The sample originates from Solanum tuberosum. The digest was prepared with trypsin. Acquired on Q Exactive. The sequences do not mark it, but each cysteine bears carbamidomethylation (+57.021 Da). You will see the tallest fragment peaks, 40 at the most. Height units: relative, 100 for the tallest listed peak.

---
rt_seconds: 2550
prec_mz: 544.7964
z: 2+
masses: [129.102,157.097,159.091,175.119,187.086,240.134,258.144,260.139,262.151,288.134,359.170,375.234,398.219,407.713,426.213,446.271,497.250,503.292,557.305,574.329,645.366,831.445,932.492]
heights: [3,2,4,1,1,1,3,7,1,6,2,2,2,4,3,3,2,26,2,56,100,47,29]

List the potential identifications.
GVTWAAGALSR (very strong)

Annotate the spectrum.
m/z 645.366: y7+
m/z 574.329: y6+
m/z 831.445: y8+
m/z 932.492: y9+
m/z 503.292: y5+
m/z 260.139: TW-CO internal
m/z 288.134: TW internal
m/z 159.091: Imm-W
m/z 407.713: y8-NH3++
m/z 426.213: b4-H2O+
m/z 258.144: b3+
m/z 446.271: y4+
m/z 129.102: a2+
m/z 157.097: b2+
m/z 359.170: TWA internal
m/z 375.234: y3+
m/z 497.250: b5-H2O+
m/z 557.305: y6-NH3+
m/z 240.134: b3-H2O+
m/z 175.119: y1+
m/z 262.151: y2+

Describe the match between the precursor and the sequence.
Theory gives m/z 544.7960; the error is then +0.7 ppm.

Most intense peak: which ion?
The annotation at m/z 645.366 is y7+, which stands for the last 7 residues (AAGALSR), charge 1+.